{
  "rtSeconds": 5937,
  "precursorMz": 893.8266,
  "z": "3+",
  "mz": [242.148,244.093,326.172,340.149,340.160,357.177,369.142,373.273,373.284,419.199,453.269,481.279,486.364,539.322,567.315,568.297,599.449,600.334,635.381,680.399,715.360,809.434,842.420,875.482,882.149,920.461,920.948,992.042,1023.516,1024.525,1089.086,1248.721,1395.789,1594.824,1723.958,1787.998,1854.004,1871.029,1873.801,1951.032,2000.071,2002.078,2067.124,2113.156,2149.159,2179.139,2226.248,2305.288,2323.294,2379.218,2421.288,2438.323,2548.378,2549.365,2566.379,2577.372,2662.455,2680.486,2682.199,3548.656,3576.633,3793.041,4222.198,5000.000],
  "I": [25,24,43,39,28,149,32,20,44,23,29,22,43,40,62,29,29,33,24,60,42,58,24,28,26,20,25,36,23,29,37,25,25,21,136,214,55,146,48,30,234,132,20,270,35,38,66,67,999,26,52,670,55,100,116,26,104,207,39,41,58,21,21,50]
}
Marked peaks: y3+ = 373.284, y4+ = 486.364, y5+ = 599.449, y10+ = 1248.721, y11+ = 1395.789, y14+ = 1723.958, y15+ = 1871.029, y16+ = 2000.071, y17+ = 2113.156, y18+ = 2226.248, y19+ = 2323.294, y20+ = 2438.323, y21+ = 2566.379, b2+ = 242.148, b3+ = 357.177, b5+ = 567.315, b6+ = 680.399, b7+ = 809.434, y15-NH3+ = 1854.004, y19-H2O+ = 2305.288, y20-NH3+ = 2421.288, y21-H2O+ = 2548.378, y21-NH3+ = 2549.365, b3-NH3+ = 340.149, a5+ = 539.322, QD internal = 244.093, DPL internal = 326.172, PLLE internal = 453.269
Interpretation: LQDPLLEFSQLFNYDKEILLIK - tentative, 50% / LQDPLLEFSQLFNYDKEILLLK - tentative, 50%
Precursor neutral mass: 2678.458 Da

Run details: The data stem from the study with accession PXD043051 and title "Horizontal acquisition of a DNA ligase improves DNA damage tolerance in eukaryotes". The sample was obtained from Adineta vaga. The sample: material: whole animal soluble protein extract. Protein digestion was performed with trypsin. MS used: timsTOF Pro.